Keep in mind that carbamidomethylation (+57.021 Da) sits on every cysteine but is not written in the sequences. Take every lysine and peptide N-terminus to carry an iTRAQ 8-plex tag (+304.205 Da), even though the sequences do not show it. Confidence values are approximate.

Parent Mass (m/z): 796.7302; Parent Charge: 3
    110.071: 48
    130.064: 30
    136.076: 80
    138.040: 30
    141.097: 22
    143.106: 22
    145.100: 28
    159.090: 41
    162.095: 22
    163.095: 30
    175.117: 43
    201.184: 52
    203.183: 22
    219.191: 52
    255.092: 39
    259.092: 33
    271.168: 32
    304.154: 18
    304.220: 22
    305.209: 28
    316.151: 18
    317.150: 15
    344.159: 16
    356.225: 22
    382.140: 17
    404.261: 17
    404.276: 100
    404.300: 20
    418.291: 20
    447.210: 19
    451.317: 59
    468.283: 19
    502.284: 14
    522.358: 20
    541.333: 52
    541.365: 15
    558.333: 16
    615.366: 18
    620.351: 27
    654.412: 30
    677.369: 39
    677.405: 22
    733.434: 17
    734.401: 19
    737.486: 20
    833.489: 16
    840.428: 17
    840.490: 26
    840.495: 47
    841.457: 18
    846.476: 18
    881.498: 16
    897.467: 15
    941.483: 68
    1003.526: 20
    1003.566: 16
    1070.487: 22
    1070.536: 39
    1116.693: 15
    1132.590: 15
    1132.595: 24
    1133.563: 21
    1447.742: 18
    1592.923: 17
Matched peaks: 110.071 is Imm-H, 136.076 is Imm-Y, 159.090 is Imm-W, 175.117 is y1, 271.168 is b2++, 305.209 is whole tag, 356.225 is b4++, 404.276 is b1, 502.284 is b6++, 541.333 is b2, 620.351 is y5, 654.412 is b3, 677.369 is y6, 840.428 is y7, 840.490 is b5, 941.483 is y8, 1003.566 is b6, 1070.536 is y9, 1132.595 is b7, 1447.742 is b9
Possible identities:
#1 VHLGEYEWETYGQVFAR | secure
Monoisotopic mass: 2387.1853 Da; Backbone bonds with an ion: 13 of 16; Neutral mass: 2387.169 Da

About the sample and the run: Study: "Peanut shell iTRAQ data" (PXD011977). Sample source (organism): Arachis hypogaea. Experimental condition: run type: fraction series; material: shell; extract: high-pH reversed-phase peptide fraction; itraq channels: mixed treatment conditions. Proteolysis was carried out with trypsin. These spectra were measured on TripleTOF 5600.